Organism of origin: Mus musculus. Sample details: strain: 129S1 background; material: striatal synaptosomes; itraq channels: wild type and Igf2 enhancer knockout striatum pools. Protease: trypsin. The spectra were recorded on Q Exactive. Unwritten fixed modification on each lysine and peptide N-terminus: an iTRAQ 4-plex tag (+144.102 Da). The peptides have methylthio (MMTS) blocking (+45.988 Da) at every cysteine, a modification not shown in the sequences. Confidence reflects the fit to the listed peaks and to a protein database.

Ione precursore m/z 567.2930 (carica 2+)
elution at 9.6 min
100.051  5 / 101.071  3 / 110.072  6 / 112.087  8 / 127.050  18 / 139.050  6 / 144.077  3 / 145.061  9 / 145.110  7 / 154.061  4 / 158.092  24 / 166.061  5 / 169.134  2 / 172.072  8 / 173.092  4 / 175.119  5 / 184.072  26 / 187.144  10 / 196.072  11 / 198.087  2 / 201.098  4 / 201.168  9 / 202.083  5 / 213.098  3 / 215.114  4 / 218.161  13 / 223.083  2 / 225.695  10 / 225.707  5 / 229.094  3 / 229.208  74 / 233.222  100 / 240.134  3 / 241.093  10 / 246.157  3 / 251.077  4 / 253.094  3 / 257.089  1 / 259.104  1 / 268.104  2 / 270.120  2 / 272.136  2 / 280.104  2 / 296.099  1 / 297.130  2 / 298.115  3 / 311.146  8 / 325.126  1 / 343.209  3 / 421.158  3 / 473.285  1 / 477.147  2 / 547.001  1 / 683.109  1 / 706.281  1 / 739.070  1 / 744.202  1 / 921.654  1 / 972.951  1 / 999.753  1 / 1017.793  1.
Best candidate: not identified